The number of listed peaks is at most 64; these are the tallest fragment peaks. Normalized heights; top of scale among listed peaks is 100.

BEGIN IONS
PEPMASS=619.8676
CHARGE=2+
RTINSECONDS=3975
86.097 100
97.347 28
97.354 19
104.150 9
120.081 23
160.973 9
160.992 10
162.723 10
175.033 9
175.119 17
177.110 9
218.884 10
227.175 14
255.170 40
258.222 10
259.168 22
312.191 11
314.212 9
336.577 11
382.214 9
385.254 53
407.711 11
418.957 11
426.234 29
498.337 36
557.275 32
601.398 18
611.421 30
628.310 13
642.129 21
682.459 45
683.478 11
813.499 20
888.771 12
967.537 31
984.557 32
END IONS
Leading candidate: (+27.99)-LIGNMALLPIR - fairly confident, 90%
Modified residues: formylation on the N-terminus | Chemical formula: C56H99N15O14S | Calculated monoisotopic mass: 1237.7217 Da | Neutral mass: 1237.721 Da | Residues whose order the peaks leave open: L1-I2, P9-I10
Annotated peaks: [(86.097, "imm L/I"), (385.254, "y3"), (682.459, "y6"), (255.170, "b2"), (498.337, "y4"), (984.557, "y9"), (557.275, "b5"), (967.537, "y9-NH3"), (611.421, "y5"), (426.234, "b4"), (813.499, "y7"), (175.119, "y1"), (227.175, "a2"), (628.310, "b6"), (312.191, "b3")]

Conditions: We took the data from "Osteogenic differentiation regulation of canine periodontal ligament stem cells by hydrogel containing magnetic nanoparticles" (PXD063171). The sample material stems from Canis lupus lupus. Sample details: material: periodontal ligament stem cells. Digest: trypsin. MS instrument: Q Exactive.